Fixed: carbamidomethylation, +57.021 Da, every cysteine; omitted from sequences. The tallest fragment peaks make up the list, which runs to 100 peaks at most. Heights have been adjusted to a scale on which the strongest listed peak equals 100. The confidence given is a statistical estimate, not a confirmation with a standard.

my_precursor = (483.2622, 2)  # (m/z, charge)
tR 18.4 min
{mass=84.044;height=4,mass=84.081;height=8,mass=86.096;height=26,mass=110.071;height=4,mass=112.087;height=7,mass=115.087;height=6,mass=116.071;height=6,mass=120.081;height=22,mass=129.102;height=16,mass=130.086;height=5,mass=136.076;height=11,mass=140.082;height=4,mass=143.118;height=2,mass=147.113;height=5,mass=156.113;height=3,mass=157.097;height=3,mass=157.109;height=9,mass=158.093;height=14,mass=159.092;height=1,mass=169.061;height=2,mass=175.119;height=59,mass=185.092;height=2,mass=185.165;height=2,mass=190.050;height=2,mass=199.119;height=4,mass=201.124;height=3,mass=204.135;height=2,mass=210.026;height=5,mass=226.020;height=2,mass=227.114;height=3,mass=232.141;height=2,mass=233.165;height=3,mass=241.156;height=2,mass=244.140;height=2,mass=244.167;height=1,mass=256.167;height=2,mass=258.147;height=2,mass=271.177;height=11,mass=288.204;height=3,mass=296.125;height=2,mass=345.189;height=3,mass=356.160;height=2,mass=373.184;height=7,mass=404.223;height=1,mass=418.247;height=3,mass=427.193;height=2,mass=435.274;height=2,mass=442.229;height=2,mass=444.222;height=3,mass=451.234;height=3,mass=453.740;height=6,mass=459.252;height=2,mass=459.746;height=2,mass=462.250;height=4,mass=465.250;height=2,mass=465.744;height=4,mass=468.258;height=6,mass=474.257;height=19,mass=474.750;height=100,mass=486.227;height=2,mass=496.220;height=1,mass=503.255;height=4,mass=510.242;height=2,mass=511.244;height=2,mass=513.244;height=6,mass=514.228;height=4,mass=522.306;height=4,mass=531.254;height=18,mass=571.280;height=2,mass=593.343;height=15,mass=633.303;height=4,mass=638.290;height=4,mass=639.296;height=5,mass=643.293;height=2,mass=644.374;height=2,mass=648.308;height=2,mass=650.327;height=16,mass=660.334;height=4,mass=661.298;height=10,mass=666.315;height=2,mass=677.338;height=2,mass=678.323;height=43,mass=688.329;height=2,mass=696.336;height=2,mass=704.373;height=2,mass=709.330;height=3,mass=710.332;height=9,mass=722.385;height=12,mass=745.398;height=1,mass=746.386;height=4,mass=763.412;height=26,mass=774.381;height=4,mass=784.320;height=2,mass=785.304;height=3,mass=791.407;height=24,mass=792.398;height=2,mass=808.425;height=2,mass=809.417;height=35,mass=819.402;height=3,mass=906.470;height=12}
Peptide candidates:
1) RSEASFLR | near certain, 99%
Mass error: +0.8 ppm | Share of listed intensity explained: 71% | Bond coverage: 7 of 7 | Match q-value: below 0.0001 | From protein: Tic22-like family protein (KIW84_012783, A0A9D5BIU7) | Neutral mass: 964.510 Da
Fragment assignments:
474.750 → precursor-NH3^2
175.119 → y1
678.323 → b6
809.417 → y7
86.096 → Imm-L/I
763.412 → a7
791.407 → b7
120.081 → Imm-F
474.257 → precursor-H2O^2
531.254 → b5
650.327 → a6
593.343 → y5
158.093 → y1-NH3
722.385 → y6
271.177 → y2-NH3
661.298 → b6-NH3
157.109 → y1-H2O
373.184 → b3
112.087 → Imm-R-NH3
513.244 → b5-H2O
522.306 → y4
514.228 → b5-NH3
503.255 → a5
84.044 → Imm-E-H2O
774.381 → b7-NH3
444.222 → b4
288.204 → y2
227.114 → b2-NH3
418.247 → y3-NH3
345.189 → a3
792.398 → y7-NH3
435.274 → y3
704.373 → y6-H2O
356.160 → b3-NH3
427.193 → b4-NH3
244.140 → b2

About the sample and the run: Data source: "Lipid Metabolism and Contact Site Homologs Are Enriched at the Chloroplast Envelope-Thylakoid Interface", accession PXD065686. Species sampled: Lathyrus oleraceus. Experimental condition: material: chloroplast membrane fraction; extract: sucrose gradient membrane fraction, in-gel tryptic digest. Digestion was done with trypsin. The instrument in this experiment was Orbitrap Eclipse.